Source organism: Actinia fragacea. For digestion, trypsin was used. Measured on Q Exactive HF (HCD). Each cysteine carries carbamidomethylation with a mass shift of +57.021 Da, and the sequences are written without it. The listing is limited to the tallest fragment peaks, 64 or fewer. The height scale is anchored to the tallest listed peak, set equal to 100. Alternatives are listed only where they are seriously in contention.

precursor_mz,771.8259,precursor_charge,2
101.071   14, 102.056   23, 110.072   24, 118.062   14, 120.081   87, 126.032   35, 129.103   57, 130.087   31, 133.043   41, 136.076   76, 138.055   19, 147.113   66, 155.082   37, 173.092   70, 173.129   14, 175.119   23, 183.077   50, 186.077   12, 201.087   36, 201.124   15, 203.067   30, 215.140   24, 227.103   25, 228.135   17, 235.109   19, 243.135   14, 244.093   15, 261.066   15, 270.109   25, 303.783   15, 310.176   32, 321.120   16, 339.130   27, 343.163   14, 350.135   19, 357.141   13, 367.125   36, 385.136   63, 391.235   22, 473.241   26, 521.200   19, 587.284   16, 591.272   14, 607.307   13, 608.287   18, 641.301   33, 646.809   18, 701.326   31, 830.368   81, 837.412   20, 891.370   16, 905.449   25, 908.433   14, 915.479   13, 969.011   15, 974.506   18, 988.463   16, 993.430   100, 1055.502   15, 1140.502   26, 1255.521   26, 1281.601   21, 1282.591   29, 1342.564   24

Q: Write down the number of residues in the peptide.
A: 12 amino acid residues.

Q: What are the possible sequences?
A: EASDFYENNYYK - 0.99

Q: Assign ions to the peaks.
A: a1 at 102.06, Imm-F at 120.08, y1-H2O at 129.10, y1-NH3 at 130.09, Imm-Y at 136.08, y1 at 147.11, a2 at 173.09, b2-H2O at 183.08, b2 at 201.09, int SD at 203.07, int EN at 244.09, b3-H2O at 270.11, y2 at 310.18, int SDF at 350.14, b4-H2O at 385.14, y3 at 473.24, int YENN at 521.20, y4 at 587.28, y5 at 701.33, y6 at 830.37, y7 at 993.43, y8 at 1140.50, y9 at 1255.52, y10 at 1342.56

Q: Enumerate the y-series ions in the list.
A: y1, y2, y3, y4, y5, y6, y7, y8, y9 and y10.

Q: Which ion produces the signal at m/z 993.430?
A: Peak at m/z 993.430, assigned y7: the last 7 residues (YENNYYK), charge 1+.

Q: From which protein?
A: Uncharacterized protein LOC116303434 isoform X1 (LOC116303434, A0A6P8IP60, Actinia tenebrosa), residues 427 to 438.